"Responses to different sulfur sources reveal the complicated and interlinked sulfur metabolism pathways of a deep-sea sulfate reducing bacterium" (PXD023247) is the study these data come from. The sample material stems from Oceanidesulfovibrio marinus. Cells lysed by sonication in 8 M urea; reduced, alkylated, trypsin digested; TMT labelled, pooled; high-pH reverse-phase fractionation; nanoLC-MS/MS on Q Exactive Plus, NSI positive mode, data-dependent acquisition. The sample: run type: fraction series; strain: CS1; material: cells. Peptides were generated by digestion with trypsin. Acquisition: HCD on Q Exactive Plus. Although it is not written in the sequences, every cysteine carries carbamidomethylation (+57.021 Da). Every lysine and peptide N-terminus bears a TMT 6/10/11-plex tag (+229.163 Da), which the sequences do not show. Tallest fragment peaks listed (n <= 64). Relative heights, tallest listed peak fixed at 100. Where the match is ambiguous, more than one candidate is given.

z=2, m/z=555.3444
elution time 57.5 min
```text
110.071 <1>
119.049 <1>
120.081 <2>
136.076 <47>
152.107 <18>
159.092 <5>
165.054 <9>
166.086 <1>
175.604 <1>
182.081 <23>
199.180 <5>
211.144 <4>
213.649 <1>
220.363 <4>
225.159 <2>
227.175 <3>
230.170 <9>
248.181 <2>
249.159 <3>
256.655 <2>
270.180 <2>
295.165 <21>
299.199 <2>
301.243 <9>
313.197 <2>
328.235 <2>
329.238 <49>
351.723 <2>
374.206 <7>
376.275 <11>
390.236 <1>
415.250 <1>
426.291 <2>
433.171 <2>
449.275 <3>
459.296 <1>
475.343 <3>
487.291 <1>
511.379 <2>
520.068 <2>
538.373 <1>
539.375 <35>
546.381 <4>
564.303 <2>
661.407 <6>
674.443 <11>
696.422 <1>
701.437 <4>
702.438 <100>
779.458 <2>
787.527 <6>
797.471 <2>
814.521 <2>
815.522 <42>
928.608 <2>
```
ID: VPLYILY
How sure: firm, 99%
Modified residues: only the fixed ones
Precursor error: +0.7 ppm
Precursor neutral mass: 1108.674 Da
Order taken from the database: none
Peak assignments: 182.081 is y1; 295.165 is y2; 329.238 is b1; 426.291 is b2; 539.375 is b3; 702.438 is b4; 815.522 is b5; 928.608 is b6; 390.236 is y3-H2O; 301.243 is a1; 511.379 is a3; 674.443 is a4; 787.527 is a5; 199.180 is int IL-CO; 211.144 is int PL; 227.175 is int IL; 374.206 is int PLY; 487.291 is int PLYI; 136.076 is Imm-Y; 230.170 is tag ion